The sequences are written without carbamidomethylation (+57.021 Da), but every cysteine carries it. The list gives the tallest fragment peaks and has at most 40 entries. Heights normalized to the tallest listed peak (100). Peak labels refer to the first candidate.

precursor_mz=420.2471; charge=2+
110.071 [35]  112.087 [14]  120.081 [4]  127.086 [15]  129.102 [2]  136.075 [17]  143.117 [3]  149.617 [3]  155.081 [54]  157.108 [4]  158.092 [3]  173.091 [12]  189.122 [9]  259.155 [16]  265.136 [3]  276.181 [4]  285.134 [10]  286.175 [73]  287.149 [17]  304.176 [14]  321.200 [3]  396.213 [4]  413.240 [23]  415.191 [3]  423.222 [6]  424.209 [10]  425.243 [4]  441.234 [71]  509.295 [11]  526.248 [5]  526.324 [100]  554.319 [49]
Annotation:
y2 +GI 189.122
y3 +P 286.175
b2 +RF 304.176
b3 +H 441.234
b4 +L 554.319
b2-17 287.149
b3-18 423.222
b3-17 424.209
a2 276.181
a3 413.240
a4 526.324
int(PG-28) 127.086
int(PG) 155.081
int(FH) 285.134
Imm-H 110.071
Imm-R-17 112.087
Imm-F 120.081
Candidates, best first:
* RFHLPGI: 0.90
Modifications: none | Calculated mass: 838.4814 Da | Intensity explained: 85% | Neutral mass: 838.480 Da | Specificity: one end was not made by the enzyme | Residues the ladder does not order: R1-F2, G6-I7

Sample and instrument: Proteolytic enzyme: trypsin. Run on Q Exactive, fragmented with HCD.